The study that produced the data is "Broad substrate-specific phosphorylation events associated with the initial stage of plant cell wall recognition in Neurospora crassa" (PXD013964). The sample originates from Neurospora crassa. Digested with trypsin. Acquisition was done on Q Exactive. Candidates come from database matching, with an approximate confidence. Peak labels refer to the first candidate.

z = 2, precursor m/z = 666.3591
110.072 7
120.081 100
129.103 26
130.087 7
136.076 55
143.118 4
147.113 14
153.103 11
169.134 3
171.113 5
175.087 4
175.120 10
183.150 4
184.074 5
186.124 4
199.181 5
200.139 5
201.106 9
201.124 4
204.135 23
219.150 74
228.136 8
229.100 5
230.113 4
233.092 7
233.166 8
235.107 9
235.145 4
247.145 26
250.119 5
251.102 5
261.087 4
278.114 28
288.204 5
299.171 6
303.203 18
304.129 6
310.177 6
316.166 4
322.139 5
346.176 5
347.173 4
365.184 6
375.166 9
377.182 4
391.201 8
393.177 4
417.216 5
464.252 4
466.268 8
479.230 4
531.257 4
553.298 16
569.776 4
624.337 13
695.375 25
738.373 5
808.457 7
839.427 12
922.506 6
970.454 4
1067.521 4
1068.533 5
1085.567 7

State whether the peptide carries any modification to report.
Modifications to report: none.

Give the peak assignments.
147.113 = y(1), 204.135 = y(2), 303.203 = y(3), 466.268 = y(4), 553.298 = y(5), 624.337 = y(6), 695.375 = y(7), 808.457 = y(8), 922.506 = y(9), 1085.567 = y(10), 247.145 = b(2), 129.103 = y(1)-18, 130.087 = y(1)-17, 186.124 = y(2)-18, 1068.533 = y(10)-17, 219.150 = a(2), 200.139 = int NI-28, 228.136 = int NI, 230.113 = int AAS, 233.092 = int SY-18, 250.119 = int YN-28, 251.102 = int SY, 278.114 = int YN, 299.171 = int NIA, 304.129 = int ASY-18, 322.139 = int ASY, 377.182 = int VYN, 391.201 = int YNI, 393.177 = int AASY, 120.081 = imm. F, 136.076 = imm. Y

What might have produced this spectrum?
* FVYNIAASYVGK (strong, 90%)

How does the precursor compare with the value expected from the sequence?
m/z calculated: 666.3533. Resulting error: +8.6 ppm.

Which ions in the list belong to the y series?
y1, y2, y3, y4, y5, y6, y7, y8, y9 and y10.

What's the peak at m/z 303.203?
For m/z 303.203, the assignment is y(3): the last 3 residues (VGK), charge 1+.